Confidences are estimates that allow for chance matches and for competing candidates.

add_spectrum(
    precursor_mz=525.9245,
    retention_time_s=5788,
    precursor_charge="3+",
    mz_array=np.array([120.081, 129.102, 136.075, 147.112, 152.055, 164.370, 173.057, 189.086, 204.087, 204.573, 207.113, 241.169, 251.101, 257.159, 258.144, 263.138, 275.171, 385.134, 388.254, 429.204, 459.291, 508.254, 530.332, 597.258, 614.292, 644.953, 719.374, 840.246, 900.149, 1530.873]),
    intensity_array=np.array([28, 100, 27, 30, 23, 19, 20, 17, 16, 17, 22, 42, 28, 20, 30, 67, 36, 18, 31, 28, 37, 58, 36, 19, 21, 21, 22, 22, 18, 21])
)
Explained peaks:
- 147.112: y1 +K
- 275.171: y2 +Q
- 388.254: y3 +I
- 459.291: y4 +A
- 530.332: y5 +A
- 257.159: b3 +GAK
- 429.204: b5 +GD
- 614.292: b7 +GQ
- 129.102: y1-H2O
- 258.144: y2-NH3
- 120.081: b3-H2O²⁺
- 597.258: b7-NH3
What it could be:
  GAKGDGQTDDTAAIQK: 0.99
Mods: none
Theoretical neutral mass: 1574.7536 Da
Precursor error: -1.2 ppm
Intensity explained: 46%
Cleavages seen: 8 of 15
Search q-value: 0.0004
Neutral mass: 1574.752 Da
Peptide ends: one end was not made by the enzyme
Residues whose order the peaks leave open: G1-K3, G4-D5, G6-Q7, T8-T11

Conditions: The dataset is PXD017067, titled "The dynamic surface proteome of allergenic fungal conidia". Recorded for this sample: strain: CEA10; material: resting conidia. Cleaved with trypsin. The data come from Q Exactive.